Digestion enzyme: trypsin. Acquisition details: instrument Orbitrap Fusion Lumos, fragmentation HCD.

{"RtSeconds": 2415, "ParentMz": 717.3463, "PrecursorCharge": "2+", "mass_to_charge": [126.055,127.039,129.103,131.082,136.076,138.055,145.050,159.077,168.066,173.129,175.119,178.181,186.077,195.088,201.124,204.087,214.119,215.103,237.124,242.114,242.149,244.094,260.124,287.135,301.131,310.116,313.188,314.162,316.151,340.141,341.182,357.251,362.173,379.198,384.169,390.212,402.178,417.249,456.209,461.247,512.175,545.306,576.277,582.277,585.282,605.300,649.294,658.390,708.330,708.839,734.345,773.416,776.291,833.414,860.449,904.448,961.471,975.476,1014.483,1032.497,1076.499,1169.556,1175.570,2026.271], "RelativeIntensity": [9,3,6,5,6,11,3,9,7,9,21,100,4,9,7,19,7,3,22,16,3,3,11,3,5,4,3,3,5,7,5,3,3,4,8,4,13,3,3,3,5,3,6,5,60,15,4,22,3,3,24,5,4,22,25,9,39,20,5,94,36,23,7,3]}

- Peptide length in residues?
  The peptide is 12 residues long.

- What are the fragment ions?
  [(175.119, "y1 +R"), (417.249, "y3 +LE"), (545.306, "y4 +Q"), (658.390, "y5 +L"), (773.416, "y6 +D"), (860.449, "y7 +S"), (975.476, "y8 +D"), (1032.497, "y9 +G"), (1169.556, "y10 +H"), (585.282, "y10^2"), (402.178, "b3 +TYH"), (776.291, "b7"), (287.135, "y2-17"), (1014.483, "y9-18"), (576.277, "y10-18^2"), (384.169, "b3-18"), (237.124, "a2"), (708.330, "precursor-18^2"), (195.088, "internal-HG"), (242.149, "internal-LQ"), (301.131, "internal-YH"), (310.116, "internal-HGD"), (316.151, "internal-SDL"), (136.076, "imm(Y)")]

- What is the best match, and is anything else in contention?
  1) TYHGDSDLQLER, 90%

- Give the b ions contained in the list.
  b3 and b7.

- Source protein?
  Tubulin beta-3 chain (P09206, Gallus gallus), residues 35 to 46; it is shared, with other genes numbering 5.

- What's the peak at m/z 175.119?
  It is y1 at m/z 175.119: the last residue (R), charge 1+.